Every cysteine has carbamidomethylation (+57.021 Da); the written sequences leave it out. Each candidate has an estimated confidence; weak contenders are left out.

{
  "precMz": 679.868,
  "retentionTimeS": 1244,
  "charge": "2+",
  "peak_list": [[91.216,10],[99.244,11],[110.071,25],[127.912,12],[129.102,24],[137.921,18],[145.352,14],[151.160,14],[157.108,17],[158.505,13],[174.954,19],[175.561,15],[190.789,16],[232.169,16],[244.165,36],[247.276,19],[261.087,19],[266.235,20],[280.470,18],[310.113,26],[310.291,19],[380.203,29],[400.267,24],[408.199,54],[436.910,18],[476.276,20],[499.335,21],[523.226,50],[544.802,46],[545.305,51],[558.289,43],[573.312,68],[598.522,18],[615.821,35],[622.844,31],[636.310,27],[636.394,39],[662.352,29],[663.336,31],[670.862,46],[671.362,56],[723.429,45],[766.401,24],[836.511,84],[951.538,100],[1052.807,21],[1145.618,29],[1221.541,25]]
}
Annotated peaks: y2+ at 244.165 | y3+ at 400.267 | y4+ at 499.335 | y5+ at 636.394 | y6+ at 723.429 | y7+ at 836.511 | y8+ at 951.538 | y8++ at 476.276 | y9++ at 544.802 | y10+ at 1145.618 | y10++ at 573.312 | y11++ at 622.844 | b5+ at 408.199 | b6+ at 523.226 | b7+ at 636.310 | b11++ at 558.289 | y1-H2O+ at 129.102 | a5+ at 380.203 | parent-H2O++ at 670.862 | int. GHD at 310.113 | Imm-H at 110.071 | y9++ 13C at 545.305 | parent-H2O++ 13C at 671.362
ID: GGVGHDLSHVRPK (99%)
PTMs: none
Chemical formula: C58H95N21O17
Cleavages seen: 10 of 12
Measured neutral mass: 1357.721 Da

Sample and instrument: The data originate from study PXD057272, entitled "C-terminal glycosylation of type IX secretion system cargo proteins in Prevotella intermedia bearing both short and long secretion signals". The sample comes from Prevotella intermedia ATCC 25611 = DSM 20706. Recorded for this sample: strain: ATCC 25611; medium: brain-heart infusion and tryptic soy broth with hemin, vitamin K and cysteine; time: 24 h growth. Proteolysis: trypsin. Data acquired on Orbitrap Fusion Lumos.